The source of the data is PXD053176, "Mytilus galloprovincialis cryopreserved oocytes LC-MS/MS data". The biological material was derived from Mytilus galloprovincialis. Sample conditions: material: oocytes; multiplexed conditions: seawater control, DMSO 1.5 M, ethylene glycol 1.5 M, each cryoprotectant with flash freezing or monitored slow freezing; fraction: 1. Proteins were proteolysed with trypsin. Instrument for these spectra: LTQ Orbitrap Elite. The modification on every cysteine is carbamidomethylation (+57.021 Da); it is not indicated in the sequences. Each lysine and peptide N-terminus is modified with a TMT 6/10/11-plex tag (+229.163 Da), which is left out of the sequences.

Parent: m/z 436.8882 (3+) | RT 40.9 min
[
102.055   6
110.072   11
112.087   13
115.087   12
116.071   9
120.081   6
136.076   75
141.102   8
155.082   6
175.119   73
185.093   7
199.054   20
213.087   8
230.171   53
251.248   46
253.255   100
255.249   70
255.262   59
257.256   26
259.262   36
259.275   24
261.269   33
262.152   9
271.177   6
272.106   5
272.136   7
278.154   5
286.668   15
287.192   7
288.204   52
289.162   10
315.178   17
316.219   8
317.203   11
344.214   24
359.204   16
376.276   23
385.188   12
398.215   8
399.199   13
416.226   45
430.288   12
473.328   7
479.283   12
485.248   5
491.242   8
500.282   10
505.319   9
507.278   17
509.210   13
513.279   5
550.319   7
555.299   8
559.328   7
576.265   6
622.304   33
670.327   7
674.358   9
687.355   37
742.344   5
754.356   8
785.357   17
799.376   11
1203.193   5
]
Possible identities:
1. GGYDDRGPSR	very strong, 99%
Mods: only the fixed ones
Elemental formula: C51[13C]4H86N17[15N]O19
Mass error: +0.5 ppm
Intensity explained: 39%
From protein: Translation initiation factor 4B (MGAL_10B052296, A0A8B6EXI2)
Protein positions: 282-291
Marked peaks:
112.087 Imm-R-NH3
136.076 Imm-Y
175.119 y1
230.171 tag ion
262.152 y2
278.154 y5-NH3²⁺
286.668 y5²⁺
287.192 b1
316.219 a2
344.214 b2
359.204 y3
398.215 y4-H2O
399.199 y4-NH3
416.226 y4
479.283 a3
507.278 b3
555.299 y5-NH3
622.304 b4
670.327 y6-NH3
687.355 y6
785.357 y7-NH3